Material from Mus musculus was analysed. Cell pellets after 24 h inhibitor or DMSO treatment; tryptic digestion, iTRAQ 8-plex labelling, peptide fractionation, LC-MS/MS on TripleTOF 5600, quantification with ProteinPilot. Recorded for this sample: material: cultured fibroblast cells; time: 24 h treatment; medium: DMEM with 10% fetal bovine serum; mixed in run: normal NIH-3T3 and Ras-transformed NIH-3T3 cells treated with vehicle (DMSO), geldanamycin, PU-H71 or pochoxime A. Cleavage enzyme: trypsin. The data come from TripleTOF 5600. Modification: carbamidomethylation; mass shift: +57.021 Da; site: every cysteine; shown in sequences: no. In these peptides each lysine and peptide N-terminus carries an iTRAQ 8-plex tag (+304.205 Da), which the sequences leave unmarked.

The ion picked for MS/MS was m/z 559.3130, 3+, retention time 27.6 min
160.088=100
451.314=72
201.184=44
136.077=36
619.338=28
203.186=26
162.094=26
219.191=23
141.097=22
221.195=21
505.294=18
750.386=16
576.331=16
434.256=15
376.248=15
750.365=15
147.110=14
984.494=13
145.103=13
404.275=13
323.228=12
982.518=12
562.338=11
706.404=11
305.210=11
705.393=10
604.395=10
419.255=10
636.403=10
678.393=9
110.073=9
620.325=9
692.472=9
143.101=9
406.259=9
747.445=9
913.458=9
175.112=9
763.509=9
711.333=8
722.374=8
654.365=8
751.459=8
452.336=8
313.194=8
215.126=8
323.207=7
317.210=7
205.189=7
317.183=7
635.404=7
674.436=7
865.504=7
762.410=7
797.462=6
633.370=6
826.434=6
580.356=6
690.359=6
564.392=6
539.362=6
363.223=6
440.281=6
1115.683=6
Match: AENMYAQIK
Match probability: 99%
Chemical formula: C60[13C]14H122N18[15N]2O21S | Mass error: -3.1 ppm | Cleavages seen: 8 of 8 | Organism: Mus musculus | Precursor neutral mass: 1674.917 Da | Residues the ladder does not order: none
Assigned peaks:
451.31,y1
136.08,imm Y
619.34,b3
505.29,b2
750.39,b4
376.25,b1
984.49,b6
692.47,y3
763.51,y4
564.39,y2